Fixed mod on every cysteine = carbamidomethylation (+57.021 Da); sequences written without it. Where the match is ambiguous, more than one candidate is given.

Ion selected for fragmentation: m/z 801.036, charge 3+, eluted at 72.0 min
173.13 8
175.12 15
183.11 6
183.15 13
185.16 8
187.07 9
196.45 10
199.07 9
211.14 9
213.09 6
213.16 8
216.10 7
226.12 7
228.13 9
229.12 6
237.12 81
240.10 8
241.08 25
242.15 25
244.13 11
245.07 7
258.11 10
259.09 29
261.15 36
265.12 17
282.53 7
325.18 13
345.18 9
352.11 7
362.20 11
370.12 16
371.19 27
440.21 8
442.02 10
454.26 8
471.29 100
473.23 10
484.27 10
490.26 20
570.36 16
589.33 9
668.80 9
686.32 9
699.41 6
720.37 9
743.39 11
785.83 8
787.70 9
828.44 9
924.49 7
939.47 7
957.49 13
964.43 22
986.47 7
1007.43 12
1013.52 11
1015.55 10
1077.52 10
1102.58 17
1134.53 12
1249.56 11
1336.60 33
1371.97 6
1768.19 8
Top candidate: LQELSQGGEEDEEEEEVPINK
Estimated confidence: very likely
PTMs: none | Formula: C99H157N25O44 | Monoisotopic mass: 2400.0816 Da | Backbone bonds with an ion: 9 of 20 | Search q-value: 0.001 | Protein: Non-muscle caldesmon-like (lsp1a, A0A671U8L8)
What each peak is:
173.13 8 unassigned
175.12 15 unassigned
183.11 6 unassigned
183.15 13 unassigned
185.16 8 unassigned
187.07 9 unassigned
196.45 10 unassigned
199.07 9 unassigned
211.14 9 unassigned
213.09 6 unassigned
213.16 8 unassigned
216.10 7 unassigned
226.12 7 unassigned
228.13 9 unassigned
229.12 6 unassigned
237.12 81 unassigned
240.10 8 unassigned
241.08 25 unassigned
242.15 25 b2
244.13 11 y2-NH3
245.07 7 unassigned
258.11 10 unassigned
259.09 29 unassigned
261.15 36 y2
265.12 17 unassigned
282.53 7 unassigned
325.18 13 internal PIN
345.18 9 unassigned
352.11 7 unassigned
362.20 11 unassigned
370.12 16 unassigned
371.19 27 b3
440.21 8 unassigned
442.02 10 unassigned
454.26 8 y4-NH3
471.29 100 y4
473.23 10 unassigned
484.27 10 b4
490.26 20 unassigned
570.36 16 y5
589.33 9 unassigned
668.80 9 unassigned
686.32 9 unassigned
699.41 6 y6
720.37 9 unassigned
743.39 11 unassigned
785.83 8 unassigned
787.70 9 unassigned
828.44 9 y7
924.49 7 unassigned
939.47 7 y8-H2O
957.49 13 y8
964.43 22 unassigned
986.47 7 unassigned
1007.43 12 y18-NH3²⁺
1013.52 11 unassigned
1015.55 10 unassigned
1077.52 10 unassigned
1102.58 17 unassigned
1134.53 12 unassigned
1249.56 11 unassigned
1336.60 33 unassigned
1371.97 6 unassigned
1768.19 8 unassigned

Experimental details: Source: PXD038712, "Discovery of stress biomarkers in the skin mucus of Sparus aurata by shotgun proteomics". organism=Sparus aurata. Conditions of this sample: material: skin mucus; treatment: hypoxia. Protein cleavage by trypsin. Instrument = Q Exactive.